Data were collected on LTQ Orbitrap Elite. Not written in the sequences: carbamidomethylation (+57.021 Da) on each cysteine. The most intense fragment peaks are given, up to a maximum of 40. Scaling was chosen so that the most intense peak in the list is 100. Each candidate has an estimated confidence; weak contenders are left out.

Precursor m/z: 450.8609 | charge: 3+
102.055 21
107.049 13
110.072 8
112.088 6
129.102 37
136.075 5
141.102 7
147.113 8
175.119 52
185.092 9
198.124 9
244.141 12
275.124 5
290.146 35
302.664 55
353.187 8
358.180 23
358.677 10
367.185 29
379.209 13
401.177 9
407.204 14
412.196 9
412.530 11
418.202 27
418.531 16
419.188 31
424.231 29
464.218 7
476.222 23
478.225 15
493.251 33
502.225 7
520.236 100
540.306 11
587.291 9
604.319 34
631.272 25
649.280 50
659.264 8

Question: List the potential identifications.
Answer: RSYS[Phospho]KETEDR (confidence 0.98)

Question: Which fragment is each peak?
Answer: 520.236 -> y4, 302.664 -> b5-H3PO4²⁺, 175.119 -> y1, 649.280 -> y5, 290.146 -> y2, 604.319 -> b5-H3PO4, 419.188 -> y3, 367.185 -> b6-H3PO4²⁺, 418.202 -> prec-H3PO4³⁺, 631.272 -> y5-H2O, 476.222 -> b4-H3PO4, 102.055 -> E immonium, 418.531 -> prec-H3PO4³⁺ M+1, 407.204 -> b3, 379.209 -> a3, 244.141 -> b2, 401.177 -> y3-H2O, 502.225 -> y4-H2O, 112.088 -> R-NH3 immonium, 136.075 -> Y immonium